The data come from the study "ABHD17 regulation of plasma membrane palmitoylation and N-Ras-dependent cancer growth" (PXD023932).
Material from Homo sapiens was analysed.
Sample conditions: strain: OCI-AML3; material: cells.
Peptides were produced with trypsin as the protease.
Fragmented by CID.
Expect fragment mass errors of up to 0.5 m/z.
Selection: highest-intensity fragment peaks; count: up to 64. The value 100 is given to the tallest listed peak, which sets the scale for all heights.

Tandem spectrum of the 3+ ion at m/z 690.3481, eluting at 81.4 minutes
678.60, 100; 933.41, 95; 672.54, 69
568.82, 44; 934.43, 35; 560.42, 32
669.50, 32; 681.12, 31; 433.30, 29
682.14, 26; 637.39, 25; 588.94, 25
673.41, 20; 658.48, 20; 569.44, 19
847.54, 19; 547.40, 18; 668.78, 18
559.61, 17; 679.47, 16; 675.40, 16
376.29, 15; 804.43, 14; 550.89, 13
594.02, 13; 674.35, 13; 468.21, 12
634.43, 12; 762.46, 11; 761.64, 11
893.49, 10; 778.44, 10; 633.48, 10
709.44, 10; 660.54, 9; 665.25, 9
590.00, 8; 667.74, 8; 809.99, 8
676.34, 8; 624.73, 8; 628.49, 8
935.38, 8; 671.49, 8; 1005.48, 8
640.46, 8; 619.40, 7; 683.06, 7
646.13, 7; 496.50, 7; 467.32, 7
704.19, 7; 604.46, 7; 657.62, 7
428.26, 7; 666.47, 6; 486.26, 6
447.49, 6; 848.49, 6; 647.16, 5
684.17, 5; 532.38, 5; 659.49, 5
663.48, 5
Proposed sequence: [+229.1629]-MNESLEPSSSSGSNGK[+229.1629] - 0.99
Modified residues: a TMT 6/10/11-plex tag on the N-terminus and a TMT 6/10/11-plex tag on K16
Matched intensity: 36%
Cleavages seen: 7 of 15
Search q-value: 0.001
Measured neutral mass: 2068.022 Da
Peak assignments: y1+ +K[+229.1629] at 376.29 | y2+ +G at 433.30 | y3+ +N at 547.40 | y4+ +S at 634.43 | y6+ +SG at 778.44 | y10++ at 568.82 | y11++ +E at 633.48 | b5+ at 804.43 | b6+ +E at 933.41 | b9-H2O++ at 594.02 | b10-H2O++ at 637.39 | b12-H2O++ at 709.44 | b14-H2O++ at 809.99 | b11-H2O++ or y12-H2O++ at 681.12 | b15++ or y7-H2O+ at 847.54 | b6+ isotope at 934.43